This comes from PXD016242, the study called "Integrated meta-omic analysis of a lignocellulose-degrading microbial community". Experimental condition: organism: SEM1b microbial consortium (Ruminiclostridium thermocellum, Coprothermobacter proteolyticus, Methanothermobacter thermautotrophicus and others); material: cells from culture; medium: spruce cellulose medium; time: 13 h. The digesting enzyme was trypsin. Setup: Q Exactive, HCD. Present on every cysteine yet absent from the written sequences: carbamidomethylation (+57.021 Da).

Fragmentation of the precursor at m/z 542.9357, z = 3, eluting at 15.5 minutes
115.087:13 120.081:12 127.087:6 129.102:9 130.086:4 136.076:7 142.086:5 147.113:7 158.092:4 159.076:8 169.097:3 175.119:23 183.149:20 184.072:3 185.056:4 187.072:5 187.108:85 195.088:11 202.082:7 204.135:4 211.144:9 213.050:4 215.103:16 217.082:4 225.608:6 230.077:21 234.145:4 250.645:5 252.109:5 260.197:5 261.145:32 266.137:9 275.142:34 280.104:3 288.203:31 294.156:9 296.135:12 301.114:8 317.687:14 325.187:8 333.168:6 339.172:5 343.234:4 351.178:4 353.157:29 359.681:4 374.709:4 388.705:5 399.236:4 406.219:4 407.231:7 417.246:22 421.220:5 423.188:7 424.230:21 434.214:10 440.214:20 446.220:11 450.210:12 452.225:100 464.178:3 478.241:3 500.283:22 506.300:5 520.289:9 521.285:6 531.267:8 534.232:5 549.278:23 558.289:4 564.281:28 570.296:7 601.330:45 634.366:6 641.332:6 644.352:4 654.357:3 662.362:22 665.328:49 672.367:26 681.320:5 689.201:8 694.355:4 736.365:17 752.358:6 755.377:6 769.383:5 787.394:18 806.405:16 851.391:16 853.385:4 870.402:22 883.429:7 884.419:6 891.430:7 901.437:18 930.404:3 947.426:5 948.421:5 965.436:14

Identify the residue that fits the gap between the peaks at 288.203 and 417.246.
Gap: 129.043 | Match: glutamate (E) | Residue mass: 129.043

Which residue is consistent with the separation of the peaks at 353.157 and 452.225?
The peaks are 99.068 apart, matching valine (V) with residue mass 99.068.

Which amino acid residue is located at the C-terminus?
The residue is arginine (R).

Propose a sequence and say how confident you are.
{"TGHGVPINDATM[+15.9949]ELR": "99%"}

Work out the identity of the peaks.
158.092 y1-NH3
159.076 b2
175.119 y1
183.149 PI-CO internal
187.072 DA internal
195.088 GH internal
202.082 ND-CO internal
211.144 PI internal
230.077 ND internal
252.109 GHG internal
266.137 b6-H2O^2+
275.142 b6^2+
288.203 y2
294.156 HGV internal
296.135 b3
301.114 NDA internal
325.187 PIN internal
333.168 y5^2+
351.178 GHGV internal
353.157 b4
359.681 y6-H2O^2+
388.705 b8^2+
399.236 y3-H2O
417.246 y3
424.230 a5
434.214 b5-H2O
440.214 PIND internal
446.220 b9^2+
452.225 b5
500.283 y4-CH4SO
521.285 a6
531.267 b6-H2O
549.278 b6
564.281 y4
601.330 y5-CH4SO
634.366 a7
644.352 b7-H2O
662.362 b7
665.328 y5
672.367 y6-CH4SO
736.365 y6
787.394 y7-CH4SO
851.391 y7
891.430 b9
901.437 y8-CH4SO
947.426 y8-H2O
948.421 y8-H2O iso1
965.436 y8

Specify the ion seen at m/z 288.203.
Peak m/z 288.203 -> y2: the last 2 residues (LR), charge 1+.

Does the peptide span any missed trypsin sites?
Missed sites: 0.

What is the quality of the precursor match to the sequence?
By calculation the m/z is 542.9350, which means an error of +1.3 ppm.

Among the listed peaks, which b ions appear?
b2, b3, b4, b5, b6, b7, b8 and b9.